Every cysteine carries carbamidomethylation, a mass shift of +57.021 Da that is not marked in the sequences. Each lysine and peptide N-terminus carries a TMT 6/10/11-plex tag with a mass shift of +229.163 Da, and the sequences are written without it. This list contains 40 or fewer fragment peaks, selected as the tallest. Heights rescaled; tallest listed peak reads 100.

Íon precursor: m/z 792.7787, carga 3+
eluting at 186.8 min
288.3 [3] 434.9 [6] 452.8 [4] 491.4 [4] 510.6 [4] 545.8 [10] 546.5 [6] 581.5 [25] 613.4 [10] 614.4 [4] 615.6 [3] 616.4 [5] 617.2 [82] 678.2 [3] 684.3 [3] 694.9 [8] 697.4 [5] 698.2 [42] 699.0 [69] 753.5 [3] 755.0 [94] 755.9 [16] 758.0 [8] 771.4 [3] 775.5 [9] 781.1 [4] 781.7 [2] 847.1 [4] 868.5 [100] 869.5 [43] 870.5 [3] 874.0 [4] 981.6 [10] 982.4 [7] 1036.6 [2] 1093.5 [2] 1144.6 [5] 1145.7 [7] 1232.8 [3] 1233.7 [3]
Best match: YWVLLDAAAYLPSAPLDLR
Conf.: 90%
Could also be: -
Elemental formula: C111[13C]4H175N24[15N]O29
Error: +2.1 ppm
Intensity explained: 74%
Bond coverage: 9 of 18
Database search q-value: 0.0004
Residues whose order the peaks leave open: Y1-A7, P15-D17, L18-R19
Explained peaks:
* 288.3 = y2
* 434.9 = y8++
* 491.4 = y9++
* 545.8 = b7++
* 581.5 = b8++
* 613.4 = y5
* 614.4 = y5 13C
* 617.2 = b9++
* 684.3 = y6
* 698.2 = b10++
* 753.5 = y7-H2O
* 755.0 = b11++
* 771.4 = y7
* 847.1 = b13++
* 868.5 = y8
* 869.5 = y8 13C
* 981.6 = y9
* 982.4 = y9 13C
* 1144.6 = y10
* 1232.8 = b9
* 1233.7 = b9 13C

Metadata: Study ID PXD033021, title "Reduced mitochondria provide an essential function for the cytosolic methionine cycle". The sample originates from Paratrimastix pyriformis. Sample conditions: material: cells; tmt channels: differential centrifugation subcellular fractions (LOPIT). Peptides were generated by digestion with trypsin. MS instrument: Orbitrap Fusion | fragmentation: CID. The fragment scans are low resolution (about ±0.5 m/z).